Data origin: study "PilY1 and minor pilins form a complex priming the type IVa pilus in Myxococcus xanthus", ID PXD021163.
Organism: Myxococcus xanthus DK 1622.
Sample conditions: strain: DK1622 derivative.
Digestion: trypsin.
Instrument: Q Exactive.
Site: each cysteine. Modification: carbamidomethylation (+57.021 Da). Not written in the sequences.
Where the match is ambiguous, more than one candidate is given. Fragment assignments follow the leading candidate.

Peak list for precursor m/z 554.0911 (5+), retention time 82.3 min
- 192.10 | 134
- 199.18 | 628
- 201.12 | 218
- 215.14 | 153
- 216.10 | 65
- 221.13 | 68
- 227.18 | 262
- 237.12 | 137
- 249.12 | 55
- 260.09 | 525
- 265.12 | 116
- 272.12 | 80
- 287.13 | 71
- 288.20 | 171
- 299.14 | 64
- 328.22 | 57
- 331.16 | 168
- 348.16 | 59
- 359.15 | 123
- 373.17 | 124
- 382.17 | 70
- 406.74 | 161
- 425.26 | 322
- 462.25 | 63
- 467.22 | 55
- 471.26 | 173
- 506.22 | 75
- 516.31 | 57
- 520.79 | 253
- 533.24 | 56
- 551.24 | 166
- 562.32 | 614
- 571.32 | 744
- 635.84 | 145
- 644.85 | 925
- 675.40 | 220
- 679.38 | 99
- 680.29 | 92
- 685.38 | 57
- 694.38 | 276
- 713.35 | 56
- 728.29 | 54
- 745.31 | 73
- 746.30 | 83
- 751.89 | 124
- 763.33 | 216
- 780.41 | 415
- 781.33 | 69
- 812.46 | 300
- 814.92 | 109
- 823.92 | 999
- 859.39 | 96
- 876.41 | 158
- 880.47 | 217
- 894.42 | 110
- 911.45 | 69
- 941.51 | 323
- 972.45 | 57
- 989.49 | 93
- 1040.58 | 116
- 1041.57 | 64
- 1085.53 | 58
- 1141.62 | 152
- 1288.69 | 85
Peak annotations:
823.92	y14++
644.85	y10++
571.32	y9++
199.18	internal-LL-CO
562.32	y4+
260.09	internal-SGD
780.41	y13++
941.51	y7+
425.26	y3+
812.46	y6+
694.38	y11++
227.18	internal-LL
520.79	y8++
675.40	y5+
201.12	internal-LS
880.47	y15++
763.33	b7-H2O+
471.26	y7++
288.20	y2+
551.24	b5+
406.74	y6++
876.41	b8-H2O+
215.14	internal-TL
1141.62	y9+
635.84	y10-H2O++
237.12	a2+
751.89	y12++
373.17	internal-LSGD
359.15	internal-SGDV
265.12	b2+
1040.58	y8+
894.42	b8+
814.92	y14-H2O++
989.49	b9-H2O+
680.29	b6+
1288.69	y10+
272.12	internal-GDV
287.13	internal-TNA
221.13	internal-FT-CO
216.10	internal-TN
462.25	y7-H2O++
348.16	b3-H2O+
328.22	internal-TLL
685.38	y11-H2O++
533.24	b5-H2O+
249.12	internal-FT
467.22	internal-TVEH
Peptide: YTTNAETLLLSGDVFTVEHIHHIR, probability 0.99
Modifications: none; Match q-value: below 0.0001; Protein's organism: Myxococcus xanthus; Order taken from the database: Y1-T2, T3-A5, T7-L8, I23-R24